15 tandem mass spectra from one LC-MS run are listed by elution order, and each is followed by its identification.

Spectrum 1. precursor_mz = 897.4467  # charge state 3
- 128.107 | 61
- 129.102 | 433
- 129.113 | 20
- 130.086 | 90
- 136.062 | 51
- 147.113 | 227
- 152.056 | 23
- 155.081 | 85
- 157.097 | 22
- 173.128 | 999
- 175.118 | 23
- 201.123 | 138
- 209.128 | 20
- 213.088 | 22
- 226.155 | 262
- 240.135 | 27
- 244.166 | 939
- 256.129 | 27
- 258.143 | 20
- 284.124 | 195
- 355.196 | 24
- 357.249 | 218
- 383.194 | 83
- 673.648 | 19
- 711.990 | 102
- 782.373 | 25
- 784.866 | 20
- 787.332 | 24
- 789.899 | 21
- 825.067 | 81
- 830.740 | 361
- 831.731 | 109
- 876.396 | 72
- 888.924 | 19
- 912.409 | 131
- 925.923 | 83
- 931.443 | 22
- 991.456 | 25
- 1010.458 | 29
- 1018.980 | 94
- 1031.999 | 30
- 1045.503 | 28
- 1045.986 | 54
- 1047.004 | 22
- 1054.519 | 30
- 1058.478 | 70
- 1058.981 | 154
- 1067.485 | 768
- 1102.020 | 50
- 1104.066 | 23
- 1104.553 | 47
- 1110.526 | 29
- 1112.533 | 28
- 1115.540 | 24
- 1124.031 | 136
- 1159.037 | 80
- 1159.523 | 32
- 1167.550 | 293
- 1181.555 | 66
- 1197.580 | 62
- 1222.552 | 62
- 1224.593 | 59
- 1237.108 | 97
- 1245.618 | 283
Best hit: TVPGEVGGSGRDNLAHRNNETGDLPK (confidence 90%)
Chemical formula: C110H180N38O41; Residues the ladder does not order: T1-V2, P3-G4, G7-D12, N13-D23
What each peak is: a2 173.128, y2 244.166, y1-H2O 129.102, y24+++ 830.740, b23++ 1167.550, y24++ 1245.618, y2-H2O 226.155, y1 147.113, y3 357.249, internal PGE 284.124, b2 201.123, y24-NH3++ 1237.108, y1-NH3 130.086, internal PG 155.081, internal VPGE 383.194, b23-NH3++ 1159.037, y20-NH3++ 1045.986, y20++ 1054.519, b12 1112.533, y20-H2O++ 1045.503, b4 355.196, y21++ 1104.066, internal VG 157.097, y14++ 789.899, imm R 129.113

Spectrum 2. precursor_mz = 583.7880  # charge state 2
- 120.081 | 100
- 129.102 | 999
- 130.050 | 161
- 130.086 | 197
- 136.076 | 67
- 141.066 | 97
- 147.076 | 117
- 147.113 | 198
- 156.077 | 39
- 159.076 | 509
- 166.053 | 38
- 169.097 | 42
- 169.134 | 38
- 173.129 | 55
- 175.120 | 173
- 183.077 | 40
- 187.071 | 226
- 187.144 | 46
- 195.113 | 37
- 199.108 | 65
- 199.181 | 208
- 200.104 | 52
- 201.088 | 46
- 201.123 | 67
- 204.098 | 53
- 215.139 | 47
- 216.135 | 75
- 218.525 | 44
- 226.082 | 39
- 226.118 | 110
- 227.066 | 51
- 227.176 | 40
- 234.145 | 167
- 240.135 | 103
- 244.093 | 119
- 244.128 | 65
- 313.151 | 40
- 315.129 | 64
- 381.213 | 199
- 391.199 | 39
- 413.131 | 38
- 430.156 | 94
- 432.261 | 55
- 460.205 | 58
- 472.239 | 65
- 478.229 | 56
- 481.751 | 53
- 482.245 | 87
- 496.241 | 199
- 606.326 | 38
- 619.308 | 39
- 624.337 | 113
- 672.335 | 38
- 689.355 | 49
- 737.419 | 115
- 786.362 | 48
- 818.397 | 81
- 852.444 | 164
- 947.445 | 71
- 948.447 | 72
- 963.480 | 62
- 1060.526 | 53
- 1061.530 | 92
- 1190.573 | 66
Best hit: DAQDLKDFSK (confidence 99%)
Chemical formula: C50H79N13O19; Residues the ladder does not order: D1-A2
What each peak is: y1-H2O 129.102, a2 159.076, b2 187.071, y4 496.241, y3 381.213, y1 147.113, y1-NH3 130.086, y2 234.145, y7 852.444, internal QD 244.093, y6 737.419, y5 624.337, imm F 120.081, b4 430.156, y8-NH3++ 482.245, y2-H2O 216.135, internal KD 244.128, internal DLKD 472.239, b3 315.129, y8-NH3 963.480, y4-H2O 478.229, y8-H2O++ 481.751, internal AQ 200.104, b7 786.362, internal KDF 391.199, y5-H2O 606.326, b4-NH3 413.131

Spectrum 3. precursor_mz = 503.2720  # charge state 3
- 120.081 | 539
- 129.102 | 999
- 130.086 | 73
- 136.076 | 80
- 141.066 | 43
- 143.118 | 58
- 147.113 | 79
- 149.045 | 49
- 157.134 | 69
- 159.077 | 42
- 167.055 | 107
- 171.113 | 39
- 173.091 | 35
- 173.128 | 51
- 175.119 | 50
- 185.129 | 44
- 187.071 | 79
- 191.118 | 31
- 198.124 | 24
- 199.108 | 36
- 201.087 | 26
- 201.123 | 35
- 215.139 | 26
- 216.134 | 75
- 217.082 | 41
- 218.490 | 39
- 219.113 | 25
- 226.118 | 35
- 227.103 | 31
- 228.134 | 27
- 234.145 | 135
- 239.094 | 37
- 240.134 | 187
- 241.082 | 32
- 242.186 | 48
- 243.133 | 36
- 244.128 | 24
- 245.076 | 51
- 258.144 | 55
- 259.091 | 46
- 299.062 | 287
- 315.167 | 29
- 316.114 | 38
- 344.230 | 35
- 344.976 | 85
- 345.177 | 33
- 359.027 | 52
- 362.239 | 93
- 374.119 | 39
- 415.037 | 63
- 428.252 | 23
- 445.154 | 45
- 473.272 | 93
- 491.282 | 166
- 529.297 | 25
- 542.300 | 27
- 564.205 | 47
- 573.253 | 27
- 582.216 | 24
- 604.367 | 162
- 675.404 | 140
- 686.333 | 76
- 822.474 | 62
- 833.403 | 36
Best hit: LKADEEFAIEKSK (confidence 99%)
Chemical formula: C67H110N16O23; Residues the ladder does not order: L1-K2, A3-D4
What each peak is: y1-H2O 129.102, imm F 120.081, y4 491.282, y5 604.367, y6 675.404, y2 234.145, y3 362.239, y4-H2O 473.272, y1 147.113, b6 686.333, y2-H2O 216.134, y1-NH3 130.086, y7 822.474, b2 242.186, internal ADEE 445.154, internal DEE 374.119, internal ADE 316.114, b7 833.403, y3-H2O 344.230, internal EKS 345.177, internal KAD 315.167, b4 428.252

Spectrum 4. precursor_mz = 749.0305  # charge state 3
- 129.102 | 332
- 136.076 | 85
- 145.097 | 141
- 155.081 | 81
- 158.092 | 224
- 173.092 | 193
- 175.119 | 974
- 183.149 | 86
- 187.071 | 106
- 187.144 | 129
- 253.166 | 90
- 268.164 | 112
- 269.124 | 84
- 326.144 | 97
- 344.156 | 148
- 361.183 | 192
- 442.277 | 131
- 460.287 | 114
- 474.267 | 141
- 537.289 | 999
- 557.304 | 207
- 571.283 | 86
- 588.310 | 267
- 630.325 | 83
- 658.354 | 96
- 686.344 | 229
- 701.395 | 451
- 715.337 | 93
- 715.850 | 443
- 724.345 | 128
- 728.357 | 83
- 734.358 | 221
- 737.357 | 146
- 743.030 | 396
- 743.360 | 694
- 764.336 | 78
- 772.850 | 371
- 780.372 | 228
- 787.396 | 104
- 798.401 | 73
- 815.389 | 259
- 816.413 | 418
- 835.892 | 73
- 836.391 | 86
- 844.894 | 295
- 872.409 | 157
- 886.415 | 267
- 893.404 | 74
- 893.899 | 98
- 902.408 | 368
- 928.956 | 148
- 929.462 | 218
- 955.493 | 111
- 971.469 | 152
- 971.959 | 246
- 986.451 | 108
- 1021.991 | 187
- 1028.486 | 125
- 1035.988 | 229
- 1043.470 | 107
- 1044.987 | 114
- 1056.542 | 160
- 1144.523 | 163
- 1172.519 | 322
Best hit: ATLRDEEGNGETRDINLGER (confidence 99%)
Chemical formula: C89H149N31O37; Residues the ladder does not order: A1-T2, L3-R4, T12-R13
What each peak is: y9++ 537.289, y1 175.119, p-NH3+++ 743.360, y6 701.395, y13++ 715.850, y7 816.413, p-H2O+++ 743.030, b14++ 772.850, y16++ 902.408, b11 1172.519, y15++ 844.894, b16++ 886.415, y5 588.310, b7 815.389, b19++ 1035.988, b6 686.344, y14++ 780.372, y1-NH3 158.092, b5 557.304, b2 173.092, y3 361.183, a11 1144.523, y9-NH3 1056.542, b8 872.409, b18++ 971.469, y3-NH3 344.156, a2 145.097, y4 474.267, b4 442.277, y18-NH3++ 1028.486, b3-H2O 268.164, y8-NH3 955.493, b9 986.451, b10 1043.470, internal EG 187.071, a7 787.396, y16-NH3++ 893.899, a6 658.354, b13++ 715.337, y5-NH3 571.283, y15-H2O++ iso1 836.391, y11++ 630.325, b2-H2O 155.081, b14-NH3++ 764.336, y16-H2O++ 893.404, y15-H2O++ 835.892

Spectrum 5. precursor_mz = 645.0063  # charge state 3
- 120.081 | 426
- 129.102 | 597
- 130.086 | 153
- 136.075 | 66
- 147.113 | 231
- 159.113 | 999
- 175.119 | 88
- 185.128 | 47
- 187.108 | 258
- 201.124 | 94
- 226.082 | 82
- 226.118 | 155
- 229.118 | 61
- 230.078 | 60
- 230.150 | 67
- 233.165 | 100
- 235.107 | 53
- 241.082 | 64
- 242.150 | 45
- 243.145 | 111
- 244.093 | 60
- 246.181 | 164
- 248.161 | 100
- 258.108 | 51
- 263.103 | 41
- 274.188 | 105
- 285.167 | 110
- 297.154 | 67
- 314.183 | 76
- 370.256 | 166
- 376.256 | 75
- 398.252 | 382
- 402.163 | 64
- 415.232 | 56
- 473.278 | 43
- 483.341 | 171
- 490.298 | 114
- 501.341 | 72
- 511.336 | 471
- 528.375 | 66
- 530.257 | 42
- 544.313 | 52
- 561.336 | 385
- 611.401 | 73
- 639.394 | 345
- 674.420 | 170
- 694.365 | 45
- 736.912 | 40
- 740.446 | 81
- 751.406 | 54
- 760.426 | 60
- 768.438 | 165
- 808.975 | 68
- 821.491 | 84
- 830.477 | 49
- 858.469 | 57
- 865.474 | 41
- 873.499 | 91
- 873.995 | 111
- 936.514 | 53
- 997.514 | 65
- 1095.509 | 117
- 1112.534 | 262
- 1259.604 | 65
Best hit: RQILQENDDFIANKTK (confidence 99%)
Chemical formula: C83H137N25O28; Residues the ladder does not order: R1-Q2, N7-D8
What each peak is: y1-H2O 129.102, b4 511.336, imm F 120.081, y5 561.336, b3 398.252, b5 639.394, b9 1112.534, y1 147.113, a4 483.341, y6 674.420, a3 370.256, b6 768.438, y1-NH3 130.086, b9-NH3 1095.509, y4 490.298, internal NK 243.145, b2 285.167, y2 248.161, y7 821.491, internal EN-H2O 226.082, a6 740.446, internal ANK 314.183, y3 376.256, a5 611.401, y2-H2O 230.150, b10 1259.604, b8 997.514, internal EN 244.093, internal ND 230.078, internal ANKT 415.232, b6-NH3 751.406, y8 936.514, internal DF-CO 235.107, y5-NH3 544.313, internal QE 258.108, internal IA 185.128, internal QI 242.150, internal DF 263.103

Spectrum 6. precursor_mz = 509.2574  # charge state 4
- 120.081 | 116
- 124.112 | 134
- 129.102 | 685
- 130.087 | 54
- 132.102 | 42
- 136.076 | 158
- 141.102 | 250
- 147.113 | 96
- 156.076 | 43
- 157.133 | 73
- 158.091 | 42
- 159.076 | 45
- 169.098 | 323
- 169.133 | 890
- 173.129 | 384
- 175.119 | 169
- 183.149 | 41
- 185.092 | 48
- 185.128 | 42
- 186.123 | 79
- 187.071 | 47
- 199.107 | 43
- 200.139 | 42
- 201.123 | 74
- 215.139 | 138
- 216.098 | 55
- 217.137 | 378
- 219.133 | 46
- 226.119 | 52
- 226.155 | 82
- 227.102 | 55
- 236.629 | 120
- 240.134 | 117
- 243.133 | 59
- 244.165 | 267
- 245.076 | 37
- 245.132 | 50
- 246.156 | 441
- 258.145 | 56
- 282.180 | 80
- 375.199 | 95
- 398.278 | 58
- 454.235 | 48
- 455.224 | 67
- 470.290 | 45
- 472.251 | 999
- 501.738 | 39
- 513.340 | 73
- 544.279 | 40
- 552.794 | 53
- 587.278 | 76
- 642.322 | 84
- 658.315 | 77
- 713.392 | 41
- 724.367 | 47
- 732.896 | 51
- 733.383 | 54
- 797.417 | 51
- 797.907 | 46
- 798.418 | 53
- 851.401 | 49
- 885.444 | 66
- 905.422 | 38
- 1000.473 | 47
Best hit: LMPALEKNHDNLADPEAR (confidence 99%)
Chemical formula: C86H140N26O29S; Residues the ladder does not order: L1-M2, P3-H9, N11-L12
What each peak is: y4 472.251, y2 246.156, a2 217.137, y1 175.119, y4++ 236.629, y3 375.199, internal PAL 282.180, y6 658.315, y5 587.278, y4-NH3 455.224, y8 885.444, b2 245.132, b13++ 724.367, y9 1000.473, y1-NH3 158.091

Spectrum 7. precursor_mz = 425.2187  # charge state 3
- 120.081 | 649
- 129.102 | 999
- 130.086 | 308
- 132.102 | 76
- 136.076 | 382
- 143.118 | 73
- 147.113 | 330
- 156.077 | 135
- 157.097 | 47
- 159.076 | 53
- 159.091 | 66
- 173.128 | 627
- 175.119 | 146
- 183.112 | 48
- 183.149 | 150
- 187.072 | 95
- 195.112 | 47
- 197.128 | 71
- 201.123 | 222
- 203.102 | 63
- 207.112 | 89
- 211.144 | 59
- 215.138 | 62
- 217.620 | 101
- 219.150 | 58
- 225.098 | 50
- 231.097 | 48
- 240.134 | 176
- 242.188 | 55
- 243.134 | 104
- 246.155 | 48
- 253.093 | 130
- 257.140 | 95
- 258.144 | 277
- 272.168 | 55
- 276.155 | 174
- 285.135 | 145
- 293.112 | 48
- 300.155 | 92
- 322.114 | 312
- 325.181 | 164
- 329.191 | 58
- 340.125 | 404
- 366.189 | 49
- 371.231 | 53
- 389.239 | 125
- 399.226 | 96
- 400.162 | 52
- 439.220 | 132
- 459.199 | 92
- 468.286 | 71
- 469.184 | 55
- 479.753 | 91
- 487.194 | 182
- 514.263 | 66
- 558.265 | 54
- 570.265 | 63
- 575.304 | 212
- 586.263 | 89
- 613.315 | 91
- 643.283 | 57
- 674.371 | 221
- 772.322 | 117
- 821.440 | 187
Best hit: ISDHFVGELEK (confidence 99%)
Chemical formula: C57H88N14O19; Residues the ladder does not order: I1-S2, G7-E8
What each peak is: y1-H2O 129.102, imm F 120.081, a2 173.128, internal SDH 340.125, y1 147.113, internal SDH-H2O 322.114, y1-NH3 130.086, y2-H2O 258.144, b2 201.123, y6 674.371, y5 575.304, y7 821.440, internal SDHF 487.194, y2 276.155, y3 389.239, internal VGEL 399.226, internal GEL 300.155, y8++ 479.753, y3-H2O 371.231, internal DHF 400.162, b2-H2O 183.112

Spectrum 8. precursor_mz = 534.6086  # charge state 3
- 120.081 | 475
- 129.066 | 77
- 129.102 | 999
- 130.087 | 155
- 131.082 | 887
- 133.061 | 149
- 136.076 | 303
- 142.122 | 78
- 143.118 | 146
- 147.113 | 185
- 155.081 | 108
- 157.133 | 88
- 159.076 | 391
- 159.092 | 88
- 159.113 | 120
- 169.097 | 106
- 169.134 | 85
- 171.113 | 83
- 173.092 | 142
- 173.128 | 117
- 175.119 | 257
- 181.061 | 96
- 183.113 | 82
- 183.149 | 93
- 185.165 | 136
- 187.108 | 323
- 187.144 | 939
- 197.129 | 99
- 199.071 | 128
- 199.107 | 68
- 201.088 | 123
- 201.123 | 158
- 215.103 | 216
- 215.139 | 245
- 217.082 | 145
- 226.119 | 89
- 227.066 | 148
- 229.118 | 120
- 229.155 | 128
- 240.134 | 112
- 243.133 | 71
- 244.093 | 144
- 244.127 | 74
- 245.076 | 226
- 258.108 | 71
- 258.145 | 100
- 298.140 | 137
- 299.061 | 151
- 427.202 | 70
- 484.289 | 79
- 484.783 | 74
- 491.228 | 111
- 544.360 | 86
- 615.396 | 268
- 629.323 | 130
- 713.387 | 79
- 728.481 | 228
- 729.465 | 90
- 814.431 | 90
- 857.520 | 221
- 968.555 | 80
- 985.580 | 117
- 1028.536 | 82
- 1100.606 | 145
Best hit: SAEDVDQEIARLQK (confidence 99%)
Chemical formula: C66H112N20O26; Residues the ladder does not order: S1-A2, E3-V5, R11-Q13
What each peak is: y1-H2O 129.102, a2 131.082, b2 159.076, y5 615.396, y6 728.481, y7 857.520, y1 147.113, y1-NH3 130.087, y9 1100.606, y8 985.580, y2-NH3 258.145, y4 544.360, y8-NH3 968.555, y8-H2O++ 484.289, y8-NH3++ 484.783

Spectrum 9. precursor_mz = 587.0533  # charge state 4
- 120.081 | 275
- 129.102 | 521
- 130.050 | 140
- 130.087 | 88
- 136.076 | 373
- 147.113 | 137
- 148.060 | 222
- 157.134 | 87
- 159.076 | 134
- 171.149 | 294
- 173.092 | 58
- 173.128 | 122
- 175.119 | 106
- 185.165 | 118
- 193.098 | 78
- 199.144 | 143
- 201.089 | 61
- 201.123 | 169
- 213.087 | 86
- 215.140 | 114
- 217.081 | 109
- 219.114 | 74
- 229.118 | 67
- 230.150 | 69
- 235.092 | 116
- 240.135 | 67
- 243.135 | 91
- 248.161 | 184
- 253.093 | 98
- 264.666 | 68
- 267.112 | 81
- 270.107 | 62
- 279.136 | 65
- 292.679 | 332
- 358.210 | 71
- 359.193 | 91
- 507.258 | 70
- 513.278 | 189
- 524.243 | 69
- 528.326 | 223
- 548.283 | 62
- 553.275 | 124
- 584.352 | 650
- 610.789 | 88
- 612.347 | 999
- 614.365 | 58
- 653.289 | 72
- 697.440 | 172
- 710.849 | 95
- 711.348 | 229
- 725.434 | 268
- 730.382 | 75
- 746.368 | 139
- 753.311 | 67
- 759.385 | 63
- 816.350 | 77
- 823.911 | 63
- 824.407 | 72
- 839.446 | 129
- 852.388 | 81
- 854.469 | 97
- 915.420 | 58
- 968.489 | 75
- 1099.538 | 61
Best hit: AIRDGVIEASIDHEKGFMQTK (confidence 99%)
Chemical formula: C101H165N29O33S; Residues the ladder does not order: A1-G5, S10-I11, G16-F17, M18-Q19
What each peak is: b6 612.347, a6 584.352, y1-H2O 129.102, imm F 120.081, b7 725.434, y6 711.348, b5 513.278, y2 248.161, a7 697.440, y13++ 746.368, y1 147.113, y7 839.446, y9++ 553.275, b8 854.469, y12++ 710.849, y3-NH3 359.193, y1-NH3 130.087, y10++ 610.789, a2 157.134, y8 968.489, y3-H2O 358.210, y4 507.258, y2-H2O 230.150

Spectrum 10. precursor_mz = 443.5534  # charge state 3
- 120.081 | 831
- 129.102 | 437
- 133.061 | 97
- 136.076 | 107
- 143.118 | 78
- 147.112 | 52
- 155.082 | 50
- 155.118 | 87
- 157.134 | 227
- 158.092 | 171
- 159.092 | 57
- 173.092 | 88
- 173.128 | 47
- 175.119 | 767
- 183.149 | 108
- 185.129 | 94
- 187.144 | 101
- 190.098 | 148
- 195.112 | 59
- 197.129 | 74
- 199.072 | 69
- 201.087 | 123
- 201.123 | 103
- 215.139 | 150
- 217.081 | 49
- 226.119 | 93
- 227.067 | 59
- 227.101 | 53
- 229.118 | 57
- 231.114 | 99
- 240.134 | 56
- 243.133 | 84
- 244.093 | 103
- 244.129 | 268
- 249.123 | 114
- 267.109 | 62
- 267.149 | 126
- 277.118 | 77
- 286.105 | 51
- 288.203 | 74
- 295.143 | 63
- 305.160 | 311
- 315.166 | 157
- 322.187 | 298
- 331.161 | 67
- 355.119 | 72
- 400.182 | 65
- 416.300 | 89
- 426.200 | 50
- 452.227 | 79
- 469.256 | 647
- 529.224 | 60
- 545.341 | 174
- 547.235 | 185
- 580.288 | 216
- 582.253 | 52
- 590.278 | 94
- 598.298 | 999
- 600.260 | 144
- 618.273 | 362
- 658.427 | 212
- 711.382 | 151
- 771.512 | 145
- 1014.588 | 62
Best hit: KDSSEAIEFFR (confidence 99%)
Chemical formula: C59H89N15O20; Residues the ladder does not order: K1-D2, S4-E5
What each peak is: y4 598.298, imm F 120.081, y1 175.119, y3 469.256, b6 618.273, y2-NH3 305.160, y2 322.187, b2 244.129, internal AI-CO 157.134, y4-H2O 580.288, b5 547.235, y1-NH3 158.092, y5 711.382, internal IE-CO 215.139, b6-H2O 600.260, internal FF-CO 267.149, b4-NH3++ 201.087, internal EF-CO 249.123, internal AI 185.129, a6 590.278, b2-H2O 226.119, internal IE 243.133, y3-NH3 452.227, internal EF 277.118, internal SE-H2O 199.072, b3 331.161, b4-H2O 400.182, internal FF 295.143, b5-H2O 529.224, b2-NH3 227.101, internal SE 217.081

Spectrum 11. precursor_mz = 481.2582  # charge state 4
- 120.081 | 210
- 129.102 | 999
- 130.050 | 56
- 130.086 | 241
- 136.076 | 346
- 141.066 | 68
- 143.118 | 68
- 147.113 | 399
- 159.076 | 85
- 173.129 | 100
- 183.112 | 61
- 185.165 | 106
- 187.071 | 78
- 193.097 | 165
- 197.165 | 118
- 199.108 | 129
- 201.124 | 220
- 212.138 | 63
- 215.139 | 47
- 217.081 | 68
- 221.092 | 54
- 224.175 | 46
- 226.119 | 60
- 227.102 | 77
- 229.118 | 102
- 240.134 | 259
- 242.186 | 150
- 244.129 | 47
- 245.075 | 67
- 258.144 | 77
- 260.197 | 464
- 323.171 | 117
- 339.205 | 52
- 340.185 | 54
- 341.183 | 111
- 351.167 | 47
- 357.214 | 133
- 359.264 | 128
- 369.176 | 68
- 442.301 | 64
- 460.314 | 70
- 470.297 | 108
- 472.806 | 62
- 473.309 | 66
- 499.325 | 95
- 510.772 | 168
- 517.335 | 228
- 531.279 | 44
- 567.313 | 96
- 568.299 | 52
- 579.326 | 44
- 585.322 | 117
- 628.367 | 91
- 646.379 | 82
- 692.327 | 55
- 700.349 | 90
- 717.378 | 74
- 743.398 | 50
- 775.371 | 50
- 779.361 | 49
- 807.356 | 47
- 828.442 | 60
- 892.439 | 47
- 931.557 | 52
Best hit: KLDIDDKGYLDEGTVIK (confidence 99%)
Chemical formula: C85H140N20O30; Residues the ladder does not order: K1-L2, G8-D11
What each peak is: y1-H2O 129.102, y2 260.197, y1 147.113, imm Y 136.076, internal GTV-H2O 240.134, y1-NH3 130.086, y5 517.335, internal TV 201.124, y9-NH3++ 510.772, internal GY-CO 193.097, b2 242.186, b3 357.214, y3 359.264, b5 585.322, b4 470.297, internal LD 229.118, internal TV-CO 173.129, b5-H2O 567.313, y5-H2O 499.325, y6-H2O 628.367, b6 700.349, internal GT 159.076, y6 646.379, internal EG 187.071, internal GTV 258.144, y4 460.314, internal GT-H2O 141.066, internal DE-CO 217.081, internal DE 245.075, y4-H2O 442.301, internal TV-H2O 183.112, b7 828.442, internal GY 221.092, b3-NH3 340.185, b3-H2O 339.205, b5-NH3 568.299, y7-H2O 743.398, internal DK 244.129, b2-H2O 224.175

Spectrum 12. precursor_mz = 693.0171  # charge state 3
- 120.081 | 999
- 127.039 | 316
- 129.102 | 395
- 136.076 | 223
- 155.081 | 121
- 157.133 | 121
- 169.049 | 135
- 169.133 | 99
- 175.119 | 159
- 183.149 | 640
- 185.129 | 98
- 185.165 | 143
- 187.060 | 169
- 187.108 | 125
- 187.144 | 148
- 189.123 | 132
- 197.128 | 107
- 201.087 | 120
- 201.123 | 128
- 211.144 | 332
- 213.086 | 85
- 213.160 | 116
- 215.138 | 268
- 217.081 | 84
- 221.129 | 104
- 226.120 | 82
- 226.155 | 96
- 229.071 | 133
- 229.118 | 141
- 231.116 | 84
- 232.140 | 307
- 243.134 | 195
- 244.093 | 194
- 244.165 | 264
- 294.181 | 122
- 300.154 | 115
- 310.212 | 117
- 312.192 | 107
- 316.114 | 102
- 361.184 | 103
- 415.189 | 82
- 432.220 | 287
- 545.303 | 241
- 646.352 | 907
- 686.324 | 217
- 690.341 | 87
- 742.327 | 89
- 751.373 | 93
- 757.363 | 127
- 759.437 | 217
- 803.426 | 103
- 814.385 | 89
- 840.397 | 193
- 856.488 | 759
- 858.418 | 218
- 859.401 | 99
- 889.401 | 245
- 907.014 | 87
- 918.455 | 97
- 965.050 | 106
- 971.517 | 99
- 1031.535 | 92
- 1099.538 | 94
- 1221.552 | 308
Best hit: LWRDDATFTDPITIAEGR (confidence 99%)
Chemical formula: C92H141N25O30; Residues the ladder does not order: L1-D5, F8-T9
What each peak is: imm F 120.081, y6 646.352, y8 856.488, internal PI-CO 183.149, internal PI 211.144, b10 1221.552, y2 232.140, y4 432.220, internal IT 215.138, y5 545.303, b7 858.418, b5 686.324, y7 759.437, b7-H2O 840.397, y1 175.119, internal IT-CO 187.144, b6 757.363, internal PIT-H2O 294.181, internal IA-CO 157.133, internal AE 201.087, internal PIT 312.192, internal IT-H2O 197.128, y3 361.184, y9 971.517, internal IA 185.129, internal DP 213.086, internal TD 217.081, y4-NH3 415.189

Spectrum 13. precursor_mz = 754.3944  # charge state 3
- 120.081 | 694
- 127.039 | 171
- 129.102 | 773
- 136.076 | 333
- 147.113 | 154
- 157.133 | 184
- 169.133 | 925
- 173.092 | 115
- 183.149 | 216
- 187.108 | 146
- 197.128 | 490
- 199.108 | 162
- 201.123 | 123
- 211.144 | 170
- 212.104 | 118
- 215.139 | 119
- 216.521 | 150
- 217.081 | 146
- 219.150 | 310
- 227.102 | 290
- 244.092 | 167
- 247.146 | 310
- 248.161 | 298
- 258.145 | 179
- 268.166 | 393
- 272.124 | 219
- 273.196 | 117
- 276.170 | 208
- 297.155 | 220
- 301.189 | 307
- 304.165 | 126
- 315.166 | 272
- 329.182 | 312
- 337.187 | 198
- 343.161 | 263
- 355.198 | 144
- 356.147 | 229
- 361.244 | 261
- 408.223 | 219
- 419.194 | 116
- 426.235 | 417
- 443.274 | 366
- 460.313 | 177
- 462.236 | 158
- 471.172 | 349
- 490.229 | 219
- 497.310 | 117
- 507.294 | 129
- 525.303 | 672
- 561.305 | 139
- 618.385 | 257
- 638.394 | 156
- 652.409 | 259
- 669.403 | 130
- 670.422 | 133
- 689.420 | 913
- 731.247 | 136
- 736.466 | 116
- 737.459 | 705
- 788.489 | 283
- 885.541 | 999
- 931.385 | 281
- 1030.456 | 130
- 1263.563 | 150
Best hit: FKLPEEDMESGLPVASAVITK (confidence 99%)
Chemical formula: C101H165N23O33S; Residues the ladder does not order: F1-K2, L3-G11, S16-A17
What each peak is: y9 885.541, y7 689.420, y1-H2O 129.102, imm F 120.081, internal PVASAV 525.303, internal PVASA 426.235, internal GLP 268.166, y9++ 443.274, internal PEED 471.172, internal VASA 329.182, y2 248.161, y8 788.489, y3 361.244, y6 618.385, internal PEE 356.147, b2 276.170, internal SGL 258.145, y4 460.313, y1 147.113, b11 1263.563, internal SGLP 355.198

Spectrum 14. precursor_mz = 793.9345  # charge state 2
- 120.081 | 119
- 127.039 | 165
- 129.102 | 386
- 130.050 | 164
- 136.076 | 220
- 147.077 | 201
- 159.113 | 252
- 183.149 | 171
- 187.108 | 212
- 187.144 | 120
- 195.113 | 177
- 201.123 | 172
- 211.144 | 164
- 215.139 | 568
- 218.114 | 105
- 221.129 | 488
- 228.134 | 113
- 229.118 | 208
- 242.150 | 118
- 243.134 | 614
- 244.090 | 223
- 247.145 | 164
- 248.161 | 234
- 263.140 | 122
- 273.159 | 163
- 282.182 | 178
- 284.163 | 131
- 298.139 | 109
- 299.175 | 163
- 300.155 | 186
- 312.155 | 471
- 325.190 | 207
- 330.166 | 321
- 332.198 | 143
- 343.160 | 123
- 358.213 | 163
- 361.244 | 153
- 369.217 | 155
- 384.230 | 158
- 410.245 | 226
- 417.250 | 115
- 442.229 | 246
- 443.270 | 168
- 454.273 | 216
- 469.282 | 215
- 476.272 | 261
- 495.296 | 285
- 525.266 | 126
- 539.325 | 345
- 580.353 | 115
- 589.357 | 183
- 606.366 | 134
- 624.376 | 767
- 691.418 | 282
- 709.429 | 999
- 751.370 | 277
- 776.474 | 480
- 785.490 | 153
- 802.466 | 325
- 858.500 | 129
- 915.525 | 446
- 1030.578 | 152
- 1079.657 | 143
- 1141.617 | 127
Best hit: IESVQDLGGVIDITK (confidence 99%)
Chemical formula: C69H119N17O25; Residues the ladder does not order: I1-E2, V4-Q5, D6-L7, G8-V10, T14-K15
What each peak is: b2 243.134, a2 215.139, b3-H2O 312.155, y1-H2O 129.102, y8 802.466, b3 330.166, y4 476.272, y2 248.161, y5 589.357, y3 361.244, y10 1030.578, y11-NH3 1141.617, internal VQD 343.160, internal LGG 228.134

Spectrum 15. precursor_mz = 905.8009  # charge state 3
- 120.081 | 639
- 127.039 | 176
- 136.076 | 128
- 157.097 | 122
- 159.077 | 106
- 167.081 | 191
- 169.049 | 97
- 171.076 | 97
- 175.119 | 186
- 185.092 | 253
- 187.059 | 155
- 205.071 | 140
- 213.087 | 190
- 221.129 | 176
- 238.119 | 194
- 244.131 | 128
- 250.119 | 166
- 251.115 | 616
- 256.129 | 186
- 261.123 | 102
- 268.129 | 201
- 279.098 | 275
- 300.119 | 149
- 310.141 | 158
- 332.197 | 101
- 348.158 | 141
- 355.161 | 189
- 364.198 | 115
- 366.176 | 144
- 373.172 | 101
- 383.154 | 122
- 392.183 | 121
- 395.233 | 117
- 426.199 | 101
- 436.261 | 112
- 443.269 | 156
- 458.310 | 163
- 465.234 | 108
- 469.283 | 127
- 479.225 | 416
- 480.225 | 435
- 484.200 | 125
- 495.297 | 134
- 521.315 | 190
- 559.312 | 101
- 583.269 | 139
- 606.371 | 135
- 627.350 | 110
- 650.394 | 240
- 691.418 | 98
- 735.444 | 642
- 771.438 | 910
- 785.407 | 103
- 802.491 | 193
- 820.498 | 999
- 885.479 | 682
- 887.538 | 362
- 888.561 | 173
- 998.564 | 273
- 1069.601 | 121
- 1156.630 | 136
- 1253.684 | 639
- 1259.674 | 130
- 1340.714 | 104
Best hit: SAFPDSTTVLAPSTSPSAINPSELAVR (confidence 90%)
Chemical formula: C118H191N31O42; Residues the ladder does not order: S1-A2, F3-T14, P21-E23, L24-V26
What each peak is: y7 771.438, y8 885.479, imm F 120.081, y12 1253.684, y9 998.564, internal APS-H2O 238.119, y1 175.119, internal APS 256.129, y4 458.310, internal PDS 300.119, y11 1156.630, y10 1069.601, y12++ 627.350, b2 159.077, y13 1340.714, internal PSTS 373.172

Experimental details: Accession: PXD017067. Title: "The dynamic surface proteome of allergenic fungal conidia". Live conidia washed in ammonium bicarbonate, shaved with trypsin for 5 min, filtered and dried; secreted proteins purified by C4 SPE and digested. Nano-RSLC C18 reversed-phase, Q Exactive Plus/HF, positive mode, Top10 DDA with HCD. Proteins were cut into peptides with trypsin.